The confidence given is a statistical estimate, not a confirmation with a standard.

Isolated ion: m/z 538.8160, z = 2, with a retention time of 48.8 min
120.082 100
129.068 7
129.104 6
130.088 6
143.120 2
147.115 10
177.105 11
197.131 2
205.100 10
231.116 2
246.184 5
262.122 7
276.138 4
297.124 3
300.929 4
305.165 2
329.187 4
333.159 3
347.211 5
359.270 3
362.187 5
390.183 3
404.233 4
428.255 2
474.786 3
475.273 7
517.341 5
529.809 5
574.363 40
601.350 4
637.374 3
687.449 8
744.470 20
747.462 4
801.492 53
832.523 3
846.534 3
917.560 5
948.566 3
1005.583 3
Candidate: AGFGGIGGTLVK
Est. probability: 99%
Lower-ranked matches: none
PTMs: none
Elemental formula: C49H81N13O14
Monoisotopic mass: 1075.6026 Da
Intensity explained: 86%
Neutral mass: 1075.617 Da
Stretches of unproven order: G8-T9
Annotated peaks:
147.115	y1
246.184	y2
359.270	y3
517.341	y5
574.363	y6
687.449	y7
744.470	y8
801.492	y9
948.566	y10
474.786	y10++
1005.583	y11
129.068	b2
276.138	b3
333.159	b4
390.183	b5
129.104	y1-H2O
130.088	y1-NH3
305.165	a4
362.187	a5
529.809	p-H2O++
177.105	int(GF-CO)
205.100	int(GF)
262.122	int(GFG)
329.187	int(IGGT)
120.082	F immonium

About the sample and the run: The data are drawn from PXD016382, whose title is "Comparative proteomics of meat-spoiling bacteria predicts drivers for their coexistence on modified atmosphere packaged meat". Enzyme: trypsin. The instrument in this experiment was Q Exactive HF-X; ions were fragmented by HCD.